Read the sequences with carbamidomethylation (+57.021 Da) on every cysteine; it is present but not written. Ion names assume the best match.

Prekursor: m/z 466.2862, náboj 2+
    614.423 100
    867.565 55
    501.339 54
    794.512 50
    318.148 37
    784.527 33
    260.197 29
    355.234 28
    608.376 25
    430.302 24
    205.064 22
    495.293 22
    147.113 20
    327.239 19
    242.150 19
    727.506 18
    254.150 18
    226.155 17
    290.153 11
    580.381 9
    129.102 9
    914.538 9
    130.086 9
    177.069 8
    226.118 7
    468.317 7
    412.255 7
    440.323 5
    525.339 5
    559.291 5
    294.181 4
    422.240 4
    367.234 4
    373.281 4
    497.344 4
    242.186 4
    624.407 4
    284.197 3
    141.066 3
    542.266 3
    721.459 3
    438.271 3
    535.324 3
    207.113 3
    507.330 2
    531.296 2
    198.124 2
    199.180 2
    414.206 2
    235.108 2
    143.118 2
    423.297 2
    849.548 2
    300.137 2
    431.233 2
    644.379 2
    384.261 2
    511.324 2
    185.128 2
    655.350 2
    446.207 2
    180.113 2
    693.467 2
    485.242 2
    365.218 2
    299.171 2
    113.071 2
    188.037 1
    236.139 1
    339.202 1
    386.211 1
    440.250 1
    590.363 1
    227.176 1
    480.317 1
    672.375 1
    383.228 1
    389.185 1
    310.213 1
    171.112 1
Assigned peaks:
- y1+ +K, 147.11
- y2+ +I, 260.20
- y3+ +I, 373.28
- y4+ +G, 430.30
- y5+ +A, 501.34
- y6+ +I, 614.42
- y7+ +I, 727.51
- y8+ +G, 784.53
- b2+ +M[Oxidation]G, 205.06
- b3+ +I, 318.15
- b4+ +I, 431.23
- b6+ +AG, 559.29
- b7+ +I, 672.38
- y1-H2O+, 129.10
- y1-NH3+, 130.09
- y2-H2O+, 242.19
- b2-CH4SO+, 141.07
- b3-CH4SO+, 254.15
- b3-H2O+, 300.14
- b4-CH4SO+, 367.23
- b5-CH4SO+, 438.27
- b6-CH4SO+, 495.29
- b7-CH4SO+, 608.38
- b8-CH4SO+, 721.46
- a2+, 177.07
- a3+, 290.15
- a6+, 531.30
- a7+, 644.38
- int(GI-CO), 143.12
- int(GI), 171.11
- int(IA), 185.13
- int(II-CO), 199.18
- int(II), 227.18
- int(IAG), 242.15
- int(GII), 284.20
- int(GIIA), 355.23
Interpretation: M[Oxidation]GIIAGIIK
How sure: high, 99%
PTMs: oxidation on M1
Mass error: +0.7 ppm
Matched intensity: 67%
Bond coverage: 8 of 8
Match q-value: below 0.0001
Neutral mass: 930.558 Da
Residues whose order the peaks leave open: none

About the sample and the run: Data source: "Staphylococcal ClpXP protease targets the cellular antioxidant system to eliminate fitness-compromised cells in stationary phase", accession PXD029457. Sample origin: Staphylococcus aureus. Digest: trypsin. Spectra were acquired on Orbitrap Fusion Lumos.